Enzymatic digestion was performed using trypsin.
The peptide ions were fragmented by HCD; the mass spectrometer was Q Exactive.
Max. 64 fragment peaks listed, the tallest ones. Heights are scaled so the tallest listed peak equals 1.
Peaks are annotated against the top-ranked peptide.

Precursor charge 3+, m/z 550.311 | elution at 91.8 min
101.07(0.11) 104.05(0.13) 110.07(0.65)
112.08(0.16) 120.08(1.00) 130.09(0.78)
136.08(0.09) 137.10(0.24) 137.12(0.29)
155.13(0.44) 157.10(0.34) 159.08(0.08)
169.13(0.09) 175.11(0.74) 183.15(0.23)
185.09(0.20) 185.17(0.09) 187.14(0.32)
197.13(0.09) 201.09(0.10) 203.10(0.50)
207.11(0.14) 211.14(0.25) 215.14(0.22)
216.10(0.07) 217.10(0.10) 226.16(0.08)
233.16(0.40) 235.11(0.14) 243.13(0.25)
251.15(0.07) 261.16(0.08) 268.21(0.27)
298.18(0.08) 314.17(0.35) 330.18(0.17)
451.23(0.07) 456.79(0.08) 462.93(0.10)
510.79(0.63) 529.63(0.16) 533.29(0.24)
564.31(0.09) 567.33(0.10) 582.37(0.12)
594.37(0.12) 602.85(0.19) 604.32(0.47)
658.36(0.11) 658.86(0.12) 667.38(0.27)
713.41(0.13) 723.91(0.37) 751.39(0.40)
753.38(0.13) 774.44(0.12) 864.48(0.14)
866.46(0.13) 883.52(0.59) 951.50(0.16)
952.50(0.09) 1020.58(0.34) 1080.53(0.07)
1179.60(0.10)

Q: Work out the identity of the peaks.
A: {"y1": 155.13, "y2": 268.21, "y5": 582.37, "y6": 713.41, "y8": 883.52, "y9": 1020.58, "y9²⁺": 510.79, "y10²⁺": 567.33, "y11²⁺": 602.85, "y12²⁺": 667.38, "y13²⁺": 723.91, "y14²⁺": 774.44, "b2": 203.10, "y1-H2O": 137.12, "y12-H2O²⁺": 658.36, "y12-NH3²⁺": 658.86, "b2-H2O": 185.09, "b3-H2O": 298.18, "a2": 175.11, "internal-TI-CO": 187.14, "internal-TI-H2O": 197.13, "internal-EA": 201.09, "internal-TI": 215.14, "internal-SQ": 216.10, "internal-IE": 243.13, "internal-IH": 251.15, "internal-IEA": 314.17, "internal-EAIH": 451.23, "imm Q": 101.07, "imm M": 104.05, "imm H": 110.07}

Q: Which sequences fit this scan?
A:
  TTIEAIHGLMSQVIK(+8.01) (confidence 0.99)

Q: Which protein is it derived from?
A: COP9 signalosome complex subunit 5 (COPS5, Q92905), residues 310 to 324.

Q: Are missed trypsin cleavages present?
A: Missed sites: 0.